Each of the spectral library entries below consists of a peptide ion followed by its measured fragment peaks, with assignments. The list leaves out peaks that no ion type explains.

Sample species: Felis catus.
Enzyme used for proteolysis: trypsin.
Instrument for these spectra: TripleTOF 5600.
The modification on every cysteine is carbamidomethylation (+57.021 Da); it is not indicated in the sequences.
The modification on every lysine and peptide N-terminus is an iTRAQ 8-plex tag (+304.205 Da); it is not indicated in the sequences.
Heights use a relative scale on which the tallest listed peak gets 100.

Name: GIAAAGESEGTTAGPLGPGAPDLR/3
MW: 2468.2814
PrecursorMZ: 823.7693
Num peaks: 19
175.1183 66 y1
200.1026 37 internal AAG
226.1201 21 internal AGP
288.2027 100 y2
362.2341 51 b1
475.3174 41 b2
500.2862 27 y4
546.3541 50 b3
617.3965 59 b4
688.4318 49 b5
725.3975 56 y7
745.4576 21 b6
782.4182 77 y8
874.4968 48 b7
943.5004 23 b8-18
961.5364 16 b8
992.5717 46 y10
1049.5575 16 y11
1090.5712 19 b9
How sure: almost certain, 99%

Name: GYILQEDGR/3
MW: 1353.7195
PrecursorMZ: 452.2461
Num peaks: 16
136.0749 34 immonium Y
158.0918 21 y1-17
175.1198 24 y1
215.1137 10 y2-17
232.1405 58 y2
330.1443 6 y3-17
347.1720 15 y3
362.2289 100 b1
476.2153 12 y4
497.3012 62 a2
525.2933 85 b2
587.2514 10 y5-17
604.2836 20 y5
610.3875 10 a3
638.3857 9 b3
717.3602 19 y6
How sure: almost certain, 99%

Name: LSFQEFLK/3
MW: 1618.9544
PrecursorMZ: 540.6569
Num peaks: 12
102.0550 7 immonium E
305.2093 41 intact tag
390.2976 9 a1
418.2960 54 b1
451.3162 100 y1
487.3170 44 b2-18
505.3237 31 b2
564.3970 40 y2
652.4000 18 b3
711.4626 8 y3
780.4596 19 b4
909.5106 19 b5
How sure: almost certain, 99%

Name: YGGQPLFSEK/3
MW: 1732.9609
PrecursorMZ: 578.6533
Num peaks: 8
136.0753 28 immonium Y
305.2120 26 intact tag
451.3168 81 y1
525.2958 15 b2
580.3636 8 y2
582.3171 27 b3
682.3842 19 a4
710.3748 100 b4
How sure: highly likely, 90%

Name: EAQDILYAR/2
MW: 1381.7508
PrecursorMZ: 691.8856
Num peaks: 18
136.0757 5 immonium Y
175.1189 16 y1
229.1262 3 y2-17
246.1576 3 y2
392.1971 6 y3-17
409.2183 4 y3
434.2543 20 b1
505.2858 4 b2
522.3058 4 y4
633.3623 3 b3
635.3926 33 y5
748.3827 21 b4
750.4099 3 y6
861.4542 12 b5
878.4603 2 y7
949.5233 23 y8
974.5344 5 b6
1382.7629 100 p
How sure: almost certain, 99%